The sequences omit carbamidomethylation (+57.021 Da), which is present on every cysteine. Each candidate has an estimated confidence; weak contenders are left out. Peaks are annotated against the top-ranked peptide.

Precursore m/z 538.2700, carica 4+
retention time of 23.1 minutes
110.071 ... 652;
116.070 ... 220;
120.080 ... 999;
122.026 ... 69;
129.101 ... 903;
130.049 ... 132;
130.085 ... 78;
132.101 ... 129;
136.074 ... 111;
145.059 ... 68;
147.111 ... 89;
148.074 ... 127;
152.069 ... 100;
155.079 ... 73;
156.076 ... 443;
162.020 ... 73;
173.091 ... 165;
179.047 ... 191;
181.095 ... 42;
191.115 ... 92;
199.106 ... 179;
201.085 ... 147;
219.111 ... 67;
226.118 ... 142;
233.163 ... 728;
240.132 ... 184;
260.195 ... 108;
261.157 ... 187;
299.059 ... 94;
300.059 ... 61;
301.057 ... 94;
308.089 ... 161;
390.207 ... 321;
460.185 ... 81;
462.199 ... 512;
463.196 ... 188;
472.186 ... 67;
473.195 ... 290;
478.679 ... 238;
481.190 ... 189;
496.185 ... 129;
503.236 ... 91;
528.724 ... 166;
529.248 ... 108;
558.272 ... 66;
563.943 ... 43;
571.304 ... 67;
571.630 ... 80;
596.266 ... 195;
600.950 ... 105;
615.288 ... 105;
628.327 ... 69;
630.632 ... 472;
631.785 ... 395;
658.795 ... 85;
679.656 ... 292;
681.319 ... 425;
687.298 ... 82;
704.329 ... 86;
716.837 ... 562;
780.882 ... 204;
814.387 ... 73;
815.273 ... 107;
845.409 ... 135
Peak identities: 390.207 = y4; 704.329 = y7 +QAD; 596.266 = y11++; 631.785 = y12++ +A; 681.319 = y13++ +V; 716.837 = y14++ +A; 780.882 = y15++ +K; 845.409 = y16++ +E; 563.943 = y16+++; 630.632 = y18+++ +AE; 679.656 = y19+++ +F; 261.157 = b2 +LF; 687.298 = y7-NH3; 233.163 = a2; 145.059 = internal-GS; 173.091 = internal-AE-CO; 191.115 = internal-FA-CO; 201.085 = internal-AE; 219.111 = internal-FA; 120.080 = immonium F
Possible sequences:
#1 LFAEEKAVADTRDQADGSRA (confidence 99%)
Modifications: none
Calculated mass: 2149.0400 Da
Precursor error: +5.1 ppm
Explained intensity: 44%
Taxon: Homo sapiens
Neutral mass: 2149.051 Da
Stretches of unproven order: A3-E4, D10-D13, Q14-D16, G17-A20

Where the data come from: Derived from Homo sapiens. Conditions of this sample: material: urine; clinical group: healthy; extract: endogenous peptide fraction (ultrafiltrate); fraction: fraction 7-9; method: LC-MS/MS, Q Exactive. Note that fragmentation was by HCD.